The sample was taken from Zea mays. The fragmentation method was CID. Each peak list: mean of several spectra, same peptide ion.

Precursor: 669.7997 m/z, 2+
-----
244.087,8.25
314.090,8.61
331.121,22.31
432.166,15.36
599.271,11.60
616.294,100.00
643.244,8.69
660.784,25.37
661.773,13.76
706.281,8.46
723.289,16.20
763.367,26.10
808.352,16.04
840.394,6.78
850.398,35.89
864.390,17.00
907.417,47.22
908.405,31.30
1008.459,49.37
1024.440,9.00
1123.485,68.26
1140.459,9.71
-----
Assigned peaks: {"y5": 616.29, "y6": 763.37, "y7": 850.40, "y8": 907.42, "y9": 1008.46, "y10": 1123.49, "b3": 331.12, "b4": 432.17, "b7": 723.29, "y5-NH3": 599.27, "b3-NH3": 314.09, "precursor-H2O^2": 660.78, "internal QD": 244.09}
Proposed peptide: SQDTGSFPQESR - 0.99